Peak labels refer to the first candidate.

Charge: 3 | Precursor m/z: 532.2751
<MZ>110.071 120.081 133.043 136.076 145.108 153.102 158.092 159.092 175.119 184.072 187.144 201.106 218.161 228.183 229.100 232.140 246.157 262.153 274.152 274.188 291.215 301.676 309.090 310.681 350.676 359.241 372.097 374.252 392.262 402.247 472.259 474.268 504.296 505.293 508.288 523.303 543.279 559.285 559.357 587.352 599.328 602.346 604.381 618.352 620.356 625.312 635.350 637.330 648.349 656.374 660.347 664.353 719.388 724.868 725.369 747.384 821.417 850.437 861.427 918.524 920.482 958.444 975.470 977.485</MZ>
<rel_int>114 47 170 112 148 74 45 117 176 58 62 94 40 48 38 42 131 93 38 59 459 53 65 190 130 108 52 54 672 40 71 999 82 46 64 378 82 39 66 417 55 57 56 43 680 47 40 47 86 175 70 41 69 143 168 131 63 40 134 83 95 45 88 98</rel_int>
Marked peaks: 133.04 [imm(C(cam))], 145.11 [cleaved tag], 201.11 [internal PM-28], 218.16 [a_1], 229.10 [internal PM], 246.16 [b_1], 262.15 [y_3^2+], 274.19 [y_1-17], 291.22 [y_1], 301.68 [y_4-18^2+], 310.68 [y_4^2+], 359.24 [b_2], 374.25 [y_2-18], 392.26 [y_2], 474.27 [b_3], 505.29 [y_3-18], 523.30 [y_3], 559.36 [a_4], 587.35 [b_4], 602.35 [y_4-18], 620.36 [y_4], 719.39 [a_5], 747.38 [b_5], 861.43 [b_6], 958.44 [b_7-17], 975.47 [b_7]
Match: [+144.1021]-TIDLC[+57.0215]NNPMTK[+144.1021], probability 99%
PTMs: an iTRAQ 4-plex tag on the N-terminus, carbamidomethylation on C5 and an iTRAQ 4-plex tag on K11
Formula: C61[13C]6H115N17[15N]2O21S2
Protein match: UDP-glucose:glycoprotein glucosyltransferase 1 (Uggt1, Q6P5E4)
Location: 1489-1499
Neutral mass: 1593.803 Da
Order taken from the database: none

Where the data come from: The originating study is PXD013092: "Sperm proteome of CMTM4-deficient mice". Sample origin: Mus musculus. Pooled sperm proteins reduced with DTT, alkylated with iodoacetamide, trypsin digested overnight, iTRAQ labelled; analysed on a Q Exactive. Sample details: material: sperm; itraq mix: Cmtm4 knockout and wild type. Proteins were cut into peptides with trypsin. MS used: Q Exactive.